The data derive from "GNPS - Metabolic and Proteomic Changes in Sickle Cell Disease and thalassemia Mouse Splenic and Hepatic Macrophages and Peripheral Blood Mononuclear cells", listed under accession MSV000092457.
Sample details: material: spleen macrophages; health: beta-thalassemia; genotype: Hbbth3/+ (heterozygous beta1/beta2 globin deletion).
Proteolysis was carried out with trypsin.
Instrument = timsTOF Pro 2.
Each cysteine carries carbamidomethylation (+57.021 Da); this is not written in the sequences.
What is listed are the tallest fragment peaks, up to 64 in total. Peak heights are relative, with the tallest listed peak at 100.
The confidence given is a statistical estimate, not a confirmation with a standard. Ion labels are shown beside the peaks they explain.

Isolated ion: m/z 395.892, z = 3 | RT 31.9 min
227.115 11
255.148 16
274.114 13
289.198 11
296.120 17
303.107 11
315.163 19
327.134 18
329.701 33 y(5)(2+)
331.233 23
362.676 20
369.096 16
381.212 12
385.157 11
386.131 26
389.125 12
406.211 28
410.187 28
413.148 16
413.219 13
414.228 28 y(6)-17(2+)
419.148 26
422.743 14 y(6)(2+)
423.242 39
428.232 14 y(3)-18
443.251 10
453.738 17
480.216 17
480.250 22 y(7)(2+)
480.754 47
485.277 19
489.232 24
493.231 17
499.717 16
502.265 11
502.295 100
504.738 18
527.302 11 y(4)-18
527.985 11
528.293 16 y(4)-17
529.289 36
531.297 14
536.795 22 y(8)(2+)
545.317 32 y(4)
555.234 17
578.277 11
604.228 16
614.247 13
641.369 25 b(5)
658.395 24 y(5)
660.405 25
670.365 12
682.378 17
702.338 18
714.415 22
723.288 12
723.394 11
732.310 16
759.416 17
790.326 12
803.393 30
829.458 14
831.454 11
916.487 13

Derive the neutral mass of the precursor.
1184.654 Da [(m/z − 1.00728) × 3].

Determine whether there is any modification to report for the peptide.
None.

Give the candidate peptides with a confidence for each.
LLDWLVDRR (99%)

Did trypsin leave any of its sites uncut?
1: after R8.

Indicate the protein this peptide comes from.
CDK5 regulatory subunit-associated protein 3 (Cdk5rap3, Q99LM2), residues 16 to 24.